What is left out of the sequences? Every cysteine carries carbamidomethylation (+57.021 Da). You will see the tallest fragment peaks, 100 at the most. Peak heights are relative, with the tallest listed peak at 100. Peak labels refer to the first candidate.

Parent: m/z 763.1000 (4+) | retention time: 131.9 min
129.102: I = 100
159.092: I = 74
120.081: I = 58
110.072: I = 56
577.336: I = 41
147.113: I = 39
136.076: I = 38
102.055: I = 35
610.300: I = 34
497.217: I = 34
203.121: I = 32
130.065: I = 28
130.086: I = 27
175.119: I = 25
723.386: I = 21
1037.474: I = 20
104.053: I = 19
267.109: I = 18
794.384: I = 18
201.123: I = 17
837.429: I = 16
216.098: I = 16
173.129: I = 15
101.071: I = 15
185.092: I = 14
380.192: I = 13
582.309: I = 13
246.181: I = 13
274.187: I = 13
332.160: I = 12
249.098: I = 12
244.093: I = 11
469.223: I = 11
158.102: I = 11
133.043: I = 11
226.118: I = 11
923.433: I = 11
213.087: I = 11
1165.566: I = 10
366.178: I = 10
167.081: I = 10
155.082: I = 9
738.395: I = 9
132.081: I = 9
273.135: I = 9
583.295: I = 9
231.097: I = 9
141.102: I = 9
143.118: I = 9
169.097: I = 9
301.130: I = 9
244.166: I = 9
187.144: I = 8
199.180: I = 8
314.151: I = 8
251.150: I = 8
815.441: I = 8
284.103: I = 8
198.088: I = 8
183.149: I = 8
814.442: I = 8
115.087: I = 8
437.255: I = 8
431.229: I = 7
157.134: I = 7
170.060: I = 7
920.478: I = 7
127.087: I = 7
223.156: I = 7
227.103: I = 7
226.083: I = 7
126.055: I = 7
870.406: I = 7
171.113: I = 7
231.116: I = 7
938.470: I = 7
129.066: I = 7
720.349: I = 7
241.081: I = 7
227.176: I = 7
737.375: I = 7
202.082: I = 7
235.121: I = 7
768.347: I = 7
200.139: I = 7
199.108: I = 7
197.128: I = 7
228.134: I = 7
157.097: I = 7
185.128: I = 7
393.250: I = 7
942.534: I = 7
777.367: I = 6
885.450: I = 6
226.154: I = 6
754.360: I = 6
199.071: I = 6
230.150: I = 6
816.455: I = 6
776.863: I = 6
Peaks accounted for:
147.113	y1
246.181	y2
393.250	y3
197.128	y3²⁺
577.336	y5
794.384	y7
923.433	y8
1037.474	y9
1165.566	y10
583.295	y10²⁺
776.863	y13²⁺
231.116	b2
497.217	b4
610.300	b5
723.386	b6
837.429	b7
938.470	b8
129.102	y1-H2O
130.086	y1-NH3
777.367	y7-NH3
768.347	y13-NH3²⁺
203.121	a2
332.160	a3
469.223	a4
582.309	a5
157.097	internal-PS-CO
167.081	internal-PS-H2O
185.092	internal-PS
198.088	internal-NT-H2O
199.180	internal-IL-CO
200.139	internal-LN-CO
202.082	internal-NS
213.087	internal-TE-H2O
216.098	internal-NT
223.156	internal-HI-CO
226.083	internal-NE-H2O
227.176	internal-IL
228.134	internal-LN
231.097	internal-TE
244.093	internal-NE
249.098	internal-EH-H2O
251.150	internal-HI
267.109	internal-EH
273.135	internal-WN-CO
301.130	internal-WN
366.178	internal-VEH
380.192	internal-EHI
431.229	internal-PSFV
102.055	imm(E)
104.053	imm(M)
110.072	imm(H)
120.081	imm(F)
133.043	imm(C(cam))
159.092	imm(W)
Possible sequences:
* MVEHILNTEEN[Deamidated]WNSWKNEGCPSFVK, 60%
* MVEHILNTEENWN[Deamidated]SWKNEGCPSFVK, 35%
Observed mass: 3048.371 Da

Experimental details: In terms of species, the sample is from Homo sapiens. Experimental condition: material: peripheral blood mononuclear cells; treatment: untreated control; extract: nuclear proteins; method: Q Exactive LC-MS/MS. Proteins were subjected to digestion with trypsin. The experiment used HCD for fragmentation.